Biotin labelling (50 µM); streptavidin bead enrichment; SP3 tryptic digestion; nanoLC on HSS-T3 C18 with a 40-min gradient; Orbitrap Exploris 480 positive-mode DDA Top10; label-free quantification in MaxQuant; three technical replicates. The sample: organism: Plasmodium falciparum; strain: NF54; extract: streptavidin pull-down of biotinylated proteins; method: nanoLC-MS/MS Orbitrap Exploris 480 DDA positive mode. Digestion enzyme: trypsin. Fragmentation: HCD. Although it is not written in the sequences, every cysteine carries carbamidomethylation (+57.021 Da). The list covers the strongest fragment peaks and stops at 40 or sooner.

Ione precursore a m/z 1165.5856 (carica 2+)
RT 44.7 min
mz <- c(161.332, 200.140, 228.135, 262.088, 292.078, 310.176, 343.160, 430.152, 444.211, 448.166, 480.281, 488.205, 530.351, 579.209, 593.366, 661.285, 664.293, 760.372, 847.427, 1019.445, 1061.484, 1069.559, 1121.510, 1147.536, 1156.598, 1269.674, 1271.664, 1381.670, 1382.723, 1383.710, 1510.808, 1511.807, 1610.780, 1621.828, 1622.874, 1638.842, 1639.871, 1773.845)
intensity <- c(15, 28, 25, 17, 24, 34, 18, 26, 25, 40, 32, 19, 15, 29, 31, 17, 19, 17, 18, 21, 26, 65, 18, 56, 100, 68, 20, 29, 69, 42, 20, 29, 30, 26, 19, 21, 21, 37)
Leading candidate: WTCMIQQIISPESYLGIYK 0.99
PTMs: only the fixed ones
Monoisotopic mass: 2329.1487 Da
Precursor mass error: +3.4 ppm
Share of listed intensity explained: 46%
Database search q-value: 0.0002
Observed mass: 2329.157 Da
Stretches of unproven order: W1-C3, I5-Q6, Q7-I8, P11-Y14, G16-I17, Y18-K19
Assigned peaks:
262.09,int TC
292.08,int CM
310.18,y2
430.15,b3-18
448.17,b3
480.28,y4
579.21,b4
593.37,y5
1061.48,b8
1069.56,y9
1156.60,y10
1269.67,y11
1510.81,y13
1511.81,y13 13C